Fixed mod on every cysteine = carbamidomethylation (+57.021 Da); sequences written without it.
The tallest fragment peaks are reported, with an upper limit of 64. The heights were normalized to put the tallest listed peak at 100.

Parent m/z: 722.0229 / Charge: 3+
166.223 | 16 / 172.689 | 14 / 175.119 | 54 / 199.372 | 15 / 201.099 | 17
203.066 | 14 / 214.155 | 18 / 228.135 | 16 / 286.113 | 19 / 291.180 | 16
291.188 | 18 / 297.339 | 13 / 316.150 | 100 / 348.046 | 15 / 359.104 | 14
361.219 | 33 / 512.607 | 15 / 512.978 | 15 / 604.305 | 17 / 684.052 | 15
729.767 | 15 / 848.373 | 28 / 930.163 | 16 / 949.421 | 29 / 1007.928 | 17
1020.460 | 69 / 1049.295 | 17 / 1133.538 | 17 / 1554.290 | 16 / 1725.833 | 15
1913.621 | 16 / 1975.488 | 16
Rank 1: SDLVQLFNNLATDEQDSVR
Confidence in the match: very strong, 99%
PTMs: none
Chemical formula: C91H146N26O35
Calculated mass: 2163.0444 Da
Precursor error: +1.1 ppm
Explained intensity: 52%
Backbone bonds with an ion: 9 of 18
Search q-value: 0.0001
Measured neutral mass: 2163.047 Da
Residues the ladder does not order: S1-D2, V4-N9, D13-E14, Q15-D16, S17-V18
Fragment annotation:
166.223 | 16 [unassigned] / 172.689 | 14 [unassigned] / 175.119 | 54 [y1] / 199.372 | 15 [unassigned] / 201.099 | 17 [unassigned]
203.066 | 14 [b2] / 214.155 | 18 [unassigned] / 228.135 | 16 [internal VQ] / 286.113 | 19 [unassigned] / 291.180 | 16 [unassigned]
291.188 | 18 [unassigned] / 297.339 | 13 [unassigned] / 316.150 | 100 [b3] / 348.046 | 15 [unassigned] / 359.104 | 14 [unassigned]
361.219 | 33 [y3] / 512.607 | 15 [unassigned] / 512.978 | 15 [unassigned] / 604.305 | 17 [y5] / 684.052 | 15 [unassigned]
729.767 | 15 [unassigned] / 848.373 | 28 [y7] / 930.163 | 16 [unassigned] / 949.421 | 29 [y8] / 1007.928 | 17 [unassigned]
1020.460 | 69 [y9] / 1049.295 | 17 [unassigned] / 1133.538 | 17 [y10] / 1554.290 | 16 [unassigned] / 1725.833 | 15 [unassigned]
1913.621 | 16 [unassigned] / 1975.488 | 16 [unassigned]

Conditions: The digesting enzyme was trypsin. Run on Q Exactive.